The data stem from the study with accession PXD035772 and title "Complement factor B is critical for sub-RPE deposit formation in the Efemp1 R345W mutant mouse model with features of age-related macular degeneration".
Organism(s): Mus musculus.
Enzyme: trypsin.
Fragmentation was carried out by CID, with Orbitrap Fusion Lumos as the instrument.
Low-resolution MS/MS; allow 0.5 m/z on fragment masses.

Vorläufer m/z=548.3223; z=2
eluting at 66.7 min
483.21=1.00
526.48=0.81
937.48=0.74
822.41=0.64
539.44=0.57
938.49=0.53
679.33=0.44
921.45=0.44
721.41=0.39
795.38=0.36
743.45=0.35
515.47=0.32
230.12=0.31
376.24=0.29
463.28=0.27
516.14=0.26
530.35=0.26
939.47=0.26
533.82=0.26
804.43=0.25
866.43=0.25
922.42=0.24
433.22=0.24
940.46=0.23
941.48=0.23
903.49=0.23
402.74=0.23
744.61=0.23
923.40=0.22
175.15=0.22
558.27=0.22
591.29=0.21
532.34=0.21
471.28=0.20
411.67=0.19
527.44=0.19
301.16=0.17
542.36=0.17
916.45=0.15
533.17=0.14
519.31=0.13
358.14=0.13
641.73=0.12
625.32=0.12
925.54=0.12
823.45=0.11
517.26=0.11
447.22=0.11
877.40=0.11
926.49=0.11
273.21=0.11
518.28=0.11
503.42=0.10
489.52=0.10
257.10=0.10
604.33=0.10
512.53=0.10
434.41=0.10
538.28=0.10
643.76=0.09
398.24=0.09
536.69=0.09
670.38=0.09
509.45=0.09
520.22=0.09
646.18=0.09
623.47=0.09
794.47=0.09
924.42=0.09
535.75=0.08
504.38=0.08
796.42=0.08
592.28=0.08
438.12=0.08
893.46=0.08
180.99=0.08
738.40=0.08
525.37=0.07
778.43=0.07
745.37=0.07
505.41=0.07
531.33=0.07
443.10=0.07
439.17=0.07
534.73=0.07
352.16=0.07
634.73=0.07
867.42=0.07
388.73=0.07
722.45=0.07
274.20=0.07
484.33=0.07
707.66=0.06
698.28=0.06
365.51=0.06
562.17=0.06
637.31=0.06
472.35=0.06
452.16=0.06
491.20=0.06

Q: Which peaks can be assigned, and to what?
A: 175.15 = y1 | 257.10 = y2-NH3 | 273.21 = a1 | 301.16 = b1 | 358.14 = b2 | 398.24 = y7^2 | 471.28 = b3 | 472.35 = b3 iso1 | 538.28 = y4 | 539.44 = p-H2O^2 | 558.27 = b4 | 625.32 = y5 | 721.41 = b5 | 722.45 = b5 iso1 | 738.40 = y6 | 778.43 = y7-NH3 | 795.38 = y7 | 796.42 = y7 iso1 | 804.43 = b6-H2O | 822.41 = b6 | 823.45 = b6 iso1 | 893.46 = a7 | 903.49 = b7-H2O | 921.45 = b7 | 922.42 = b7 iso1

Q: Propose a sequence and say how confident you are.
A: [TMT6plex]-AGLSYTVR
Estimated probability: 0.99

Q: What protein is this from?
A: Collagen alpha-1(VII) chain (Col7a1, Q63870), residues 568 to 575.

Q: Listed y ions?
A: y1, y4, y5, y6 and y7.